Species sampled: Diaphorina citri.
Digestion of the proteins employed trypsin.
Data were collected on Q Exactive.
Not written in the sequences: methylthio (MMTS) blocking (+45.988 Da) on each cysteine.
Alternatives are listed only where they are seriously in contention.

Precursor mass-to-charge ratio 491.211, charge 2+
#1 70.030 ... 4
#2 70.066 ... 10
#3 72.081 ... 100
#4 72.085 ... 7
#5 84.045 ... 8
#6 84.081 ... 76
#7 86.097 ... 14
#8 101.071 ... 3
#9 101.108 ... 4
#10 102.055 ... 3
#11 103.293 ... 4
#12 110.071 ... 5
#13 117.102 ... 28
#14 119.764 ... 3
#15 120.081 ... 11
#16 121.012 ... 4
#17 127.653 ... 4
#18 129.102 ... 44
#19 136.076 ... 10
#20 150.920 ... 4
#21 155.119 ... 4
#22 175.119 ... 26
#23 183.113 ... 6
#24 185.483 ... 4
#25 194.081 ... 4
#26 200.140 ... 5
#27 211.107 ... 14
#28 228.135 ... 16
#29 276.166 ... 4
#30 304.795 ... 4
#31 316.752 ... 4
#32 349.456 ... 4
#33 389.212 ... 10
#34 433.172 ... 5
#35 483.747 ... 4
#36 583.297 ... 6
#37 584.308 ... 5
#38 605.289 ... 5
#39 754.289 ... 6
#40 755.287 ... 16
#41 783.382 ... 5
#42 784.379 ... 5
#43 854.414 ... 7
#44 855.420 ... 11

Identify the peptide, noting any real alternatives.
VQCTDVDR (secure, 99%)

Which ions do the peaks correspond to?
72.08	imm. V
84.05	imm. Q-NH3
101.07	imm. Q
175.12	y1
200.14	a2
211.11	b2-NH3
228.14	b2
389.21	y3
605.29	y5
754.29	y6